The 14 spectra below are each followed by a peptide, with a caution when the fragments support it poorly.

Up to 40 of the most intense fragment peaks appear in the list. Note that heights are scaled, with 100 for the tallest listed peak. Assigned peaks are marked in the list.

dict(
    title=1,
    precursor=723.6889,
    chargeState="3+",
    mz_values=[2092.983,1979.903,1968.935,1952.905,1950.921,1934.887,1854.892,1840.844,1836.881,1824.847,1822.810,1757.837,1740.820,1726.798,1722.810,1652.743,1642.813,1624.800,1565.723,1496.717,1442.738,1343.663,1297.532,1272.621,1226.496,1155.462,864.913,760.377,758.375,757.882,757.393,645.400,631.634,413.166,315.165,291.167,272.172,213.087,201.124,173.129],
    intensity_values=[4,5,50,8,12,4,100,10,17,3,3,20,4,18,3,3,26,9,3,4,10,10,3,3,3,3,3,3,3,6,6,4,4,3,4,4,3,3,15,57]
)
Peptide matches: no peptide assigned

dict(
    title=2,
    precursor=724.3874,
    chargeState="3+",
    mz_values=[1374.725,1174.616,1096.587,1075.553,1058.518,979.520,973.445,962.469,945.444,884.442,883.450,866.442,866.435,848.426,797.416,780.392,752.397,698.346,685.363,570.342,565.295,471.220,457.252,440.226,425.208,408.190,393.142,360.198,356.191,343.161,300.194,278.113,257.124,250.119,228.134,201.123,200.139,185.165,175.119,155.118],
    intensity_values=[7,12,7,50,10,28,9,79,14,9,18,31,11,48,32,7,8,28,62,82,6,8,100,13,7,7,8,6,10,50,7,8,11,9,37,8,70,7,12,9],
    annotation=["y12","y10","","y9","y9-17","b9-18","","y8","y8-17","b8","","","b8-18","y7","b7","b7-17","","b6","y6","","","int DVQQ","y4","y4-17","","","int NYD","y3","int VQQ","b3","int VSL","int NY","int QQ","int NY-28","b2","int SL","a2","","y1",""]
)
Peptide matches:
* [+57.0215]-GIDVQQVSLVINYDLPANR - 55%
* something unlisted - 45%

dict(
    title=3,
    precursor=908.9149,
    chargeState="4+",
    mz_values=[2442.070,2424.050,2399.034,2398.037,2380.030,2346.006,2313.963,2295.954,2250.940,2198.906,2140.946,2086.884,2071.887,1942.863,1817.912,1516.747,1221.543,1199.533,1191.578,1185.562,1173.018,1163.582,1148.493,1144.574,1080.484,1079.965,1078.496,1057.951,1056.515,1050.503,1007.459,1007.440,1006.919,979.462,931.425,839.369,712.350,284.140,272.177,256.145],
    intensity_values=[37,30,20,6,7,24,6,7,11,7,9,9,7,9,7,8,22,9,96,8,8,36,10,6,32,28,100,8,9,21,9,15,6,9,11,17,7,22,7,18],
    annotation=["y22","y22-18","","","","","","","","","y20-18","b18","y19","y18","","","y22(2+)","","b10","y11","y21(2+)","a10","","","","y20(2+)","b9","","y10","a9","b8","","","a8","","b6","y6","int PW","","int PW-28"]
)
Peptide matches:
* FYQERDPAAIPWSETGAEYVVESTGVFTTTDK with a calcium ion in place of two protons (+37.947 Da) (unlocalised) - 40%
* something unlisted - 60%

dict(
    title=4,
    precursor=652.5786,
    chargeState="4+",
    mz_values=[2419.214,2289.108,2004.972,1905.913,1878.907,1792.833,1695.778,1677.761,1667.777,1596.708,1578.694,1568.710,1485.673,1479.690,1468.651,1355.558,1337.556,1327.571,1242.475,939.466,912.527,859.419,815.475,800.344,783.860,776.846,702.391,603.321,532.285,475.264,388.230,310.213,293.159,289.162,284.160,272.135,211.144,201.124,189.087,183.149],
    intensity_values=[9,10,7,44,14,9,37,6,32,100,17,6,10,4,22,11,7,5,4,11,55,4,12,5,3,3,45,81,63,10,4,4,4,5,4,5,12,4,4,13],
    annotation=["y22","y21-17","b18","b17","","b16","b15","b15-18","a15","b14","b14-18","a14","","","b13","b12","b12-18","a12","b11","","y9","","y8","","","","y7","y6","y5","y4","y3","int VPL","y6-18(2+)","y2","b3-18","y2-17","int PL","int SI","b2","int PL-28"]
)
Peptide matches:
* TSIQDQDELSSLLQVPLVAGSVNR, carrying a calcium ion in place of two protons (+37.947 Da) at an undetermined site - 90%

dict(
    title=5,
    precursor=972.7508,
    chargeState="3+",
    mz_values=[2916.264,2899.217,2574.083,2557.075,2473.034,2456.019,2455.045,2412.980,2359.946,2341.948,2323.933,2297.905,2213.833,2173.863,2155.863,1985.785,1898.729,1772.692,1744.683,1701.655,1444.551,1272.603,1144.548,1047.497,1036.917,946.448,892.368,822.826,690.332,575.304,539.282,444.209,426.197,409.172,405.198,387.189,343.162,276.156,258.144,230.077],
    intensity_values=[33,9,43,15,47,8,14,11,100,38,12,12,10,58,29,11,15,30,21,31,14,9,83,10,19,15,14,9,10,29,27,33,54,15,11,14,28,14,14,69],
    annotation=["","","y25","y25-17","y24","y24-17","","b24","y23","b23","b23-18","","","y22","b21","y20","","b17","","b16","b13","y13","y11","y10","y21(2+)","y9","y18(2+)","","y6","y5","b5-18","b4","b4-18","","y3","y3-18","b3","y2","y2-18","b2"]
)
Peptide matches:
* DNLTLWTSSDSGEAEGAPTGQADAVEEK plus a calcium ion in place of two protons (+37.947 Da), site not determined - 90%

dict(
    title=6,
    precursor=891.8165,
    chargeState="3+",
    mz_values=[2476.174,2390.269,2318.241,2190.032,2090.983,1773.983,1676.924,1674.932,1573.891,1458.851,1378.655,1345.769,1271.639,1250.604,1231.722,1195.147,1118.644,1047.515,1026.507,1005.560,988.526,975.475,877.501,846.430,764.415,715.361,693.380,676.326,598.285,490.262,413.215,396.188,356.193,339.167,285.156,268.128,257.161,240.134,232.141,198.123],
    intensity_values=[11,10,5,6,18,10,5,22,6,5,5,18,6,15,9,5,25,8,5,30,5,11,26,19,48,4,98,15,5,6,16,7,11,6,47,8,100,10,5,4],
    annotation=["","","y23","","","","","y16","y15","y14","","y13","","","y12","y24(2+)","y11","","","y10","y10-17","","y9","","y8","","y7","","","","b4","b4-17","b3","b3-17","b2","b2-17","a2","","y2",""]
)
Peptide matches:
* [+57.0215]-NIAGVETSAVTDLNLLQLAPGGHLGR - 65%
* something unlisted - 35%

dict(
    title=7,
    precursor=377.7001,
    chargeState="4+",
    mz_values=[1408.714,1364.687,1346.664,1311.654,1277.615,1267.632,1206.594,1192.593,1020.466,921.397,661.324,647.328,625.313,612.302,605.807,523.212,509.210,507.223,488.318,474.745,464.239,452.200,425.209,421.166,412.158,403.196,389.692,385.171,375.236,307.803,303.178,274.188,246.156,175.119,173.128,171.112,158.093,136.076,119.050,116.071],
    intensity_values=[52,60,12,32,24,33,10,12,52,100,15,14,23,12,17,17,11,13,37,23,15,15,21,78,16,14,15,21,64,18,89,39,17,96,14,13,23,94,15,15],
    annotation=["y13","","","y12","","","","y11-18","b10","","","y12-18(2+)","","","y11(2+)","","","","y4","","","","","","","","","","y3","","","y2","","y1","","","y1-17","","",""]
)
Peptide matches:
* VPTANVSVVDLTVR + a calcium ion in place of two protons (+37.947 Da) (site open) - 90%

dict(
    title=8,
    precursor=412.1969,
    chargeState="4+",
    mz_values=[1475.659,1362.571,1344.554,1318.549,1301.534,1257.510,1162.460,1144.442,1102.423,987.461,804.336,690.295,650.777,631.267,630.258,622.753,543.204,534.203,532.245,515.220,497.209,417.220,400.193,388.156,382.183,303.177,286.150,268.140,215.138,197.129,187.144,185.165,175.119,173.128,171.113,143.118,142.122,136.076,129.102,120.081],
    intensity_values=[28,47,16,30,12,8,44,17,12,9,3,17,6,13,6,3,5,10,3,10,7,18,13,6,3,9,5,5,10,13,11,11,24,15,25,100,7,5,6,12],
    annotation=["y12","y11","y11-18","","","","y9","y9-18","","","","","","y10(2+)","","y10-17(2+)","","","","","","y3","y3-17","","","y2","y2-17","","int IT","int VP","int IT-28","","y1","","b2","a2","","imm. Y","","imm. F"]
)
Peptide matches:
* AVITVPAYFNDNQR, carrying a calcium ion in place of two protons (+37.947 Da) at an undetermined site - 90%

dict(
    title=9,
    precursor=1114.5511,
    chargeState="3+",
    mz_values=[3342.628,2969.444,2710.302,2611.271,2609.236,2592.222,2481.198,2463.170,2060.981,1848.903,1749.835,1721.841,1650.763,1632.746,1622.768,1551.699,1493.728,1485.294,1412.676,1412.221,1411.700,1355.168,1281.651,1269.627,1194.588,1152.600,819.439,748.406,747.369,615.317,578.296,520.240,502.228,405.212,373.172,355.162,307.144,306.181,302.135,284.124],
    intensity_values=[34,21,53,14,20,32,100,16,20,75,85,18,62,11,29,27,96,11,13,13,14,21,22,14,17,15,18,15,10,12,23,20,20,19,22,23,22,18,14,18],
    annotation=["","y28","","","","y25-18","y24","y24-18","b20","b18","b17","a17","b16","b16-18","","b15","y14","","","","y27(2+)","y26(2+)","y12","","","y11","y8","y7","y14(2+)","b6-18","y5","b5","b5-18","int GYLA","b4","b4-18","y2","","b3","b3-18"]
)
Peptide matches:
* ETAAFIVEPIQGEAGVVVPDEGYLAAVSALC[+57.0215]K with a potassium ion in place of a proton (+37.956 Da) (unlocalised) - 40%
* something unlisted - 60%

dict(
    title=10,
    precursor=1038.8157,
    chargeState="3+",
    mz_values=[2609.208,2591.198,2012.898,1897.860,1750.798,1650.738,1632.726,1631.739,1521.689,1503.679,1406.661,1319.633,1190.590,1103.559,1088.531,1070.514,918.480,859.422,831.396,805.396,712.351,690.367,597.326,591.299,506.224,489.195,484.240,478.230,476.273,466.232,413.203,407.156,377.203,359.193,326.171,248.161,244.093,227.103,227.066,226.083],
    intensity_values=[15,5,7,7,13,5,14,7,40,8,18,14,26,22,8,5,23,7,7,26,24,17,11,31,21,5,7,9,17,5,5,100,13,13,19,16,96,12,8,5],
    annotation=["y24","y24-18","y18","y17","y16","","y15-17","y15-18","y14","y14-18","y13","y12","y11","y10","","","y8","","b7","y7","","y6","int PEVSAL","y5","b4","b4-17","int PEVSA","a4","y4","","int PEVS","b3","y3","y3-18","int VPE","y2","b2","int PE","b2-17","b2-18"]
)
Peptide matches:
* DQYVPEVSALDFTQN[+0.9840]SESGQLDVDVETK - 95%

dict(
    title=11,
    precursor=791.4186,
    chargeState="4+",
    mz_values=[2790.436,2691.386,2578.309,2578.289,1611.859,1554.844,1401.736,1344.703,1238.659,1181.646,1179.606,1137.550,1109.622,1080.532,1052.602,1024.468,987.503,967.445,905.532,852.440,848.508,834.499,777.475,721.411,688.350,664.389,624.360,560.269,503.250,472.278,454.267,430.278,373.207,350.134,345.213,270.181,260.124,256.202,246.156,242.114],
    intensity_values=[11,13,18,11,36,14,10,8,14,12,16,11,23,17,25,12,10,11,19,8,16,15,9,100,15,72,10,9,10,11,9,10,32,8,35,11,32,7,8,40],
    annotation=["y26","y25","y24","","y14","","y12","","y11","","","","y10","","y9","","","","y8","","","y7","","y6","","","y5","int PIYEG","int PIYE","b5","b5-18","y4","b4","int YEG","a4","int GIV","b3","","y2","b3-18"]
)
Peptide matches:
* TTGIVLDSGDGVTHVVPIYEGFALPH[+57.0215]AIAR - 75%
* something unlisted - 25%

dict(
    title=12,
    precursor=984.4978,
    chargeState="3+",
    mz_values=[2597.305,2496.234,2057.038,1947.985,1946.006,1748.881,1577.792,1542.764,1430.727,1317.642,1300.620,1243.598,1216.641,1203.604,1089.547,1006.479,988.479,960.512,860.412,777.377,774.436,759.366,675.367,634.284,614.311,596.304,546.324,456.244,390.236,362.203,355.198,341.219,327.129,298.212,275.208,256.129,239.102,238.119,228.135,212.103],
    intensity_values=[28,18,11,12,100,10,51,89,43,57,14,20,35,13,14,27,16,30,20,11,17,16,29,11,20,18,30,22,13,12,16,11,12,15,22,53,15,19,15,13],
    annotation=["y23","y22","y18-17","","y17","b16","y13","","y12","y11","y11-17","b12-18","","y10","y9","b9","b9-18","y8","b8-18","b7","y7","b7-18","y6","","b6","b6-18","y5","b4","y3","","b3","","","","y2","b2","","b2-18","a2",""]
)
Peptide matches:
* [+57.0215]-TPVTGTYTQPTGLFINNEWVEGVDKK - 75%
* something unlisted - 25%

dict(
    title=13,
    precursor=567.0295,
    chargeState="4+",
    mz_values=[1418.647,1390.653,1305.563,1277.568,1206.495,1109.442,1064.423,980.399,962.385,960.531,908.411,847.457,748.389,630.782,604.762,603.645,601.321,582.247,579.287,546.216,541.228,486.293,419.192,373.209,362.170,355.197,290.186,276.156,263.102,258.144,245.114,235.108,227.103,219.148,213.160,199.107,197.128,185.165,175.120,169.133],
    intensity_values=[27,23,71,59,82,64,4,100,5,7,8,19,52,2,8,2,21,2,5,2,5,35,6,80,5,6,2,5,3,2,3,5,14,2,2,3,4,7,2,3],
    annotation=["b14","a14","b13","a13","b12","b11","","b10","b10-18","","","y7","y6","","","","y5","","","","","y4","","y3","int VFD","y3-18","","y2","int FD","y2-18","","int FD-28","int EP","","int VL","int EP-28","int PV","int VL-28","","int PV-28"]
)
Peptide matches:
* AAGAESVQIDEPVLVFDLPEK, carrying a calcium ion in place of two protons (+37.947 Da) at an undetermined site - 90%

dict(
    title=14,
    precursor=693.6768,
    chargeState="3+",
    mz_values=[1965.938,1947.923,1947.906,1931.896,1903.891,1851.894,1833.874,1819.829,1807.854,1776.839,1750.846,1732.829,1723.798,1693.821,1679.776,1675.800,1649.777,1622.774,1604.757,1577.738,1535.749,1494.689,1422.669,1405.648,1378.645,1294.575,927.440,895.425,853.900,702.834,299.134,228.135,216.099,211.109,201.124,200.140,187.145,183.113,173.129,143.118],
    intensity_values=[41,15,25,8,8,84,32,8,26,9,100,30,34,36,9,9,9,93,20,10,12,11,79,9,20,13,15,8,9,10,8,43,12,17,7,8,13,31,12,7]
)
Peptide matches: not identified

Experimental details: Organism: Verticillium dahliae JR2. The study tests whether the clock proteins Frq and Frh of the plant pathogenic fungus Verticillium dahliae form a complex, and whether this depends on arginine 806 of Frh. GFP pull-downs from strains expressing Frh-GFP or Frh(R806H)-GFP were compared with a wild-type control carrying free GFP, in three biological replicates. Protein digestion was performed with trypsin. Instrument: Q Exactive HF. Processing: isotope clusters collapsed and converted to charge 1; other peaks left as measured.